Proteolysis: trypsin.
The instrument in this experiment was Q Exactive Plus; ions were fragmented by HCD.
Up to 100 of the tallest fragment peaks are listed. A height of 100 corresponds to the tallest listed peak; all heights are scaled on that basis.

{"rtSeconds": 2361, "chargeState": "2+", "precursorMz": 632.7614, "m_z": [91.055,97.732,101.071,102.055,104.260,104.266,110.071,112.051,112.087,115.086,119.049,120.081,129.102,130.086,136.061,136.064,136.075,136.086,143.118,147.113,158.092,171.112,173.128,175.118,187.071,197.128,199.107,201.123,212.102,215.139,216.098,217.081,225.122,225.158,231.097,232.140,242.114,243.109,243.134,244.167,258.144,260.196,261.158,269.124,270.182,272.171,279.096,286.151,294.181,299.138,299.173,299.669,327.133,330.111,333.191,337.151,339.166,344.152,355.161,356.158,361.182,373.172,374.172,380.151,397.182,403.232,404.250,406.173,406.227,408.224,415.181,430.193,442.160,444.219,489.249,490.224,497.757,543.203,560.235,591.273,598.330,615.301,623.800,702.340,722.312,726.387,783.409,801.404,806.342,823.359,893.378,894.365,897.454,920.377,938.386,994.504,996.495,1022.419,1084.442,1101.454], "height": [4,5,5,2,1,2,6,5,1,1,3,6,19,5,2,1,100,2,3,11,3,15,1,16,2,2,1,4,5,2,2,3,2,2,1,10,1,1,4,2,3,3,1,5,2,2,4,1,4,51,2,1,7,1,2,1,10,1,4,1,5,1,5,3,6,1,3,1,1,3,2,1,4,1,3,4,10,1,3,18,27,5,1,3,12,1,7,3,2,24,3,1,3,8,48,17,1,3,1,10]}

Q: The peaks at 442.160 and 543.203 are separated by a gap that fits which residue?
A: gap=101.043; residue=threonine (T); residue mass=101.048

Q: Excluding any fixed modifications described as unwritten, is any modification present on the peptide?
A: No modification to report.

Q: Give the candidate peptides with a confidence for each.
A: YYDTMTEEGR (prob. 99%)

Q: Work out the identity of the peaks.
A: 102.06 = imm. E, 112.09 = imm. R-NH3, 136.08 = imm. Y, 158.09 = y1-NH3, 175.12 = y1, 187.07 = internal EG, 217.08 = internal DT, 231.10 = internal TE, 232.14 = y2, 279.10 = internal YD, 299.14 = a2, 327.13 = b2, 344.15 = y3-NH3, 361.18 = y3, 442.16 = b3, 490.22 = y4, 543.20 = b4, 591.27 = y5, 722.31 = y6, 823.36 = y7, 920.38 = y8-H2O, 938.39 = y8, 1101.45 = y9

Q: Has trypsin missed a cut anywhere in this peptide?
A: Missed sites: 0.

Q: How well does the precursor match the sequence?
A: The m/z should be 632.7612 in theory, so the error is +0.4 ppm.

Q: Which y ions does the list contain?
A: y1, y2, y3, y4, y5, y6, y7, y8 and y9.